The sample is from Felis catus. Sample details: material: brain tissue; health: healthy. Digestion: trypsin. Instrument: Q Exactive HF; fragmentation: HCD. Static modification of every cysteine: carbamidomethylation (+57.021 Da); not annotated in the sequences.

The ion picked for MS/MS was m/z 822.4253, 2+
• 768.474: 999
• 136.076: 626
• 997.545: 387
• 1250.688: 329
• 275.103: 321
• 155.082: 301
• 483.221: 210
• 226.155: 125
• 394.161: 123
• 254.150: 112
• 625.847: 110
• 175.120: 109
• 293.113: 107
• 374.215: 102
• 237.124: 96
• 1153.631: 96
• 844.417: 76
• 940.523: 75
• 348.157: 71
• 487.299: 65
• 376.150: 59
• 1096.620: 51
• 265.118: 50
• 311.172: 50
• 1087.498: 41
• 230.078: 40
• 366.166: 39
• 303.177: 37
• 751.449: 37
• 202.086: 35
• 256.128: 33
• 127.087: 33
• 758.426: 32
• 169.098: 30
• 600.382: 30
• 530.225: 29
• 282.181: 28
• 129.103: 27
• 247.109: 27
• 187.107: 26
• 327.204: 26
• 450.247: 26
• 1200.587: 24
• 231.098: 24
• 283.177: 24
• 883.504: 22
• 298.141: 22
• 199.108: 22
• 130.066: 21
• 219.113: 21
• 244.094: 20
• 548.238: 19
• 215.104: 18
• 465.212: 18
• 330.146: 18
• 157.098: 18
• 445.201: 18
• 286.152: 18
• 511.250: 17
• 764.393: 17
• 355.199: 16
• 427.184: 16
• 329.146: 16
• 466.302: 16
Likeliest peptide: (ac)-SYTPGVGGDPALLAQR (prob. 99%)
Elemental formula: C72H114N20O24
Calculated monoisotopic mass: 1642.8315 Da
From protein: Syntaxin-7 (STX7, A0ABI7XLM4)
Position in protein: 2-17
Protein's organism: Felis catus
Measured neutral mass: 1642.836 Da
Ion assignments:
• 768.474: 999 y7
• 136.076: 626 immonium Y
• 997.545: 387 y10
• 1250.688: 329 y13
• 275.103: 321 b2-H2O
• 155.082: 301 int PG
• 483.221: 210 int PGVGGD
• 226.155: 125 ?
• 394.161: 123 b3
• 254.150: 112 int PGV
• 625.847: 110 y13(2+)
• 175.120: 109 y1
• 293.113: 107 b2
• 374.215: 102 y3
• 237.124: 96 ?
• 1153.631: 96 y12
• 844.417: 76 ?
• 940.523: 75 y9
• 348.157: 71 ?
• 487.299: 65 y4
• 376.150: 59 b3-H2O
• 1096.620: 51 y11
• 265.118: 50 a2
• 311.172: 50 int PGVG
• 1087.498: 41 ?
• 230.078: 40 int GGD
• 366.166: 39 a3
• 303.177: 37 y2
• 751.449: 37 y7-NH3
• 202.086: 35 ?
• 256.128: 33 int TPG
• 127.087: 33 int PG-CO
• 758.426: 32 ?
• 169.098: 30 int PA
• 600.382: 30 y5
• 530.225: 29 b5-H2O
• 282.181: 28 int PAL
• 129.103: 27 int GV-CO
• 247.109: 27 ?
• 187.107: 26 ?
• 327.204: 26 ?
• 450.247: 26 ?
• 1200.587: 24 ?
• 231.098: 24 ?
• 283.177: 24 ?
• 883.504: 22 y8
• 298.141: 22 ?
• 199.108: 22 int TP
• 130.066: 21 ?
• 219.113: 21 ?
• 244.094: 20 ?
• 548.238: 19 b5
• 215.104: 18 ?
• 465.212: 18 ?
• 330.146: 18 ?
• 157.098: 18 int GV
• 445.201: 18 ?
• 286.152: 18 y2-NH3
• 511.250: 17 ?
• 764.393: 17 ?
• 355.199: 16 int TPGV
• 427.184: 16 ?
• 329.146: 16 int VGGD
• 466.302: 16 int PALLA